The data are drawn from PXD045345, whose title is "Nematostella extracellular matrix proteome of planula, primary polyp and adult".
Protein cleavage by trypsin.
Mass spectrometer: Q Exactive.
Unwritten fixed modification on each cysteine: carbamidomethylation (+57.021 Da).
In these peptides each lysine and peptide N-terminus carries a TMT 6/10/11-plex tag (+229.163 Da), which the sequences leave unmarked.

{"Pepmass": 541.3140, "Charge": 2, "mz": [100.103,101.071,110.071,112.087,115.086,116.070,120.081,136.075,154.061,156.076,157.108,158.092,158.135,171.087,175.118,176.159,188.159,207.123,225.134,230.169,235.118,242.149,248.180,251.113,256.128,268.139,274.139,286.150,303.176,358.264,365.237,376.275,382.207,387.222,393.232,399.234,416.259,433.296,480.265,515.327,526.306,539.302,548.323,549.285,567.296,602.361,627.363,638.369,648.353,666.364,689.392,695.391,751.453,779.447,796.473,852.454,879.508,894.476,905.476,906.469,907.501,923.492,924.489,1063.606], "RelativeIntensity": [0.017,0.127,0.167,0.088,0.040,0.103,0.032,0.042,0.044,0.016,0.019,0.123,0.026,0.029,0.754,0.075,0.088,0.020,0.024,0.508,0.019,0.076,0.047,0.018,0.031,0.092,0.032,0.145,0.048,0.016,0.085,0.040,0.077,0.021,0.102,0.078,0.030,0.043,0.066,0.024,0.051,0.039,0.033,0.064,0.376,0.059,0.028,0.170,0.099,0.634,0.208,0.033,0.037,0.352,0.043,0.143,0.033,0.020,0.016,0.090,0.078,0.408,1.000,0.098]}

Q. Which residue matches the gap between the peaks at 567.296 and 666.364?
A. With a residue mass of 99.068, valine (V) matches the gap of 99.068.

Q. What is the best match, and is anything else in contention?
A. {"YSSVLQR": "99%"}

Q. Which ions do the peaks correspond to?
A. 101.071 is Imm-Q, 112.087 is Imm-R-17, 136.075 is Imm-Y, 157.108 is y1-18, 158.092 is y1-17, 175.118 is y1, 230.169 is intact tag, 242.149 is internal-LQ, 256.128 is internal-SSV-18, 274.139 is internal-SSV, 286.150 is y2-17, 303.176 is y2, 365.237 is a1, 387.222 is internal-SSVL, 393.232 is b1, 399.234 is y3-17, 416.259 is y3, 480.265 is b2, 515.327 is y4, 539.302 is a3, 549.285 is b3-18, 567.296 is b3, 602.361 is y5, 638.369 is a4, 648.353 is b4-18, 666.364 is b4, 689.392 is y6, 751.453 is a5, 779.447 is b5, 879.508 is a6, 907.501 is b6